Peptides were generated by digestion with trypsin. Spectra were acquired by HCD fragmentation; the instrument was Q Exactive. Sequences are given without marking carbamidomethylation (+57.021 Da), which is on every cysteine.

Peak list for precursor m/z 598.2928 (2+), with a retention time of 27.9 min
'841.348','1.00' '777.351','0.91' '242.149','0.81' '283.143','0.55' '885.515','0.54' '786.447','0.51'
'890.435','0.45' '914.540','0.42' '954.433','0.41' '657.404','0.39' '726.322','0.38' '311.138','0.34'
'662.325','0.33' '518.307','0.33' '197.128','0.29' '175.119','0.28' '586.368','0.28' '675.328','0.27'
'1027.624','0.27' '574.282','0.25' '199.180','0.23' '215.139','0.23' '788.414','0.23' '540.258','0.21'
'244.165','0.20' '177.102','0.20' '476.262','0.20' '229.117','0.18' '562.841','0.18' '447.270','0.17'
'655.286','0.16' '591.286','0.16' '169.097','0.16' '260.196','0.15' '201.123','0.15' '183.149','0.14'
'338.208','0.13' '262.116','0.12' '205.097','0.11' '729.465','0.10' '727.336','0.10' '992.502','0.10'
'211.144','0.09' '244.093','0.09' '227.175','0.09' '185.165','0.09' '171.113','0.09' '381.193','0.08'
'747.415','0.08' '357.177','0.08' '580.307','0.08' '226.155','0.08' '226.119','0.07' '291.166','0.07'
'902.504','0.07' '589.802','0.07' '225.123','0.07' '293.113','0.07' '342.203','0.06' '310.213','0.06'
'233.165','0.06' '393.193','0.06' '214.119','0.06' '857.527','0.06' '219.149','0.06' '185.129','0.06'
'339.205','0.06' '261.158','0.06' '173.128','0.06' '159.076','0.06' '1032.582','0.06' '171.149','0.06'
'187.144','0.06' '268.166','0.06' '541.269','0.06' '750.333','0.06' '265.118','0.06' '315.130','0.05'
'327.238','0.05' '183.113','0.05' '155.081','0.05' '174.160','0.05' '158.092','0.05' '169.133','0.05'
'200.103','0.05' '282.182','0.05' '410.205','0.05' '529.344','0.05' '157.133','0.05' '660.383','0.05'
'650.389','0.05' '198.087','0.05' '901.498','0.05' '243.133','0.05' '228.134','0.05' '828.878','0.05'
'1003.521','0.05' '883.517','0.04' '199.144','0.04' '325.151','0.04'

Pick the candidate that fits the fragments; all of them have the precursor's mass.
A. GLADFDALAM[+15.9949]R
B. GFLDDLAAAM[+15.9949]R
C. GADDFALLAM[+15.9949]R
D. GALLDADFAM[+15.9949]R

Chosen: D (GALLDADFAM[+15.9949]R).

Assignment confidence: very strong
Ion assignments: y1-NH3 at 158.09, y1 at 175.12, b3 at 242.15, int LLD at 342.20, y3 at 393.19, y4-CH4SO at 476.26, y4 at 540.26, y5-CH4SO at 591.29, y5 at 655.29, y6-CH4SO at 662.33, y6 at 726.32, y7-CH4SO at 777.35, y7 at 841.35, y8-CH4SO at 890.44, y8 at 954.43, y9-CH4SO at 1003.52
Further peaks fit a co-eluting peptide: APLGQNTLLLR (2+, m/z 598.36): b2 at 169.10, b3 at 282.18, y6 at 729.47, y8 at 914.54, y9 at 1027.62